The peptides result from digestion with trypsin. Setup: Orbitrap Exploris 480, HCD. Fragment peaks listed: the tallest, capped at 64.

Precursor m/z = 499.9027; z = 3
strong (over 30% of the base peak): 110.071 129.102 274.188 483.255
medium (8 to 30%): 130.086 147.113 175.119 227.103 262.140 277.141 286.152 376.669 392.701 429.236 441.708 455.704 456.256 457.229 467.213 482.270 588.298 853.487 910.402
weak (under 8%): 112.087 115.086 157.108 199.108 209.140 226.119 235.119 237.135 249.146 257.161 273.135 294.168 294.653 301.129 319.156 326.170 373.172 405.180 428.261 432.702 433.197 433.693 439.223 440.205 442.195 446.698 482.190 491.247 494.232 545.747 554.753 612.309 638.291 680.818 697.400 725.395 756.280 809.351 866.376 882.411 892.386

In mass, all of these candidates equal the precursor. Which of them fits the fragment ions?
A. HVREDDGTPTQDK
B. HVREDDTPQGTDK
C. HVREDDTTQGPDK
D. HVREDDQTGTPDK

Answer: A
Ion matches (b and y): 14 for A, 6 for B, 6 for C and 6 for D.

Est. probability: 0.99
Assigned peaks:
* 110.07 = imm(H)
* 112.09 = imm(R-NH3)
* 129.10 = y1-H2O
* 130.09 = y1-NH3
* 147.11 = y1
* 209.14 = a2
* 237.14 = b2
* 262.14 = y2
* 294.65 = y5^2+
* 319.16 = b5^2+
* 373.17 = y3-NH3
* 376.67 = b6^2+
* 405.18 = b7^2+
* 442.20 = internal PTQD
* 446.70 = b8-H2O^2+
* 455.70 = b8^2+
* 491.25 = y4
* 494.23 = precursor-NH3^3+
* 545.75 = b10-H2O^2+
* 554.75 = b10^2+
* 588.30 = y5
* 680.82 = y12^2+
* 809.35 = b7
* 882.41 = a8
* 892.39 = b8-H2O
* 910.40 = b8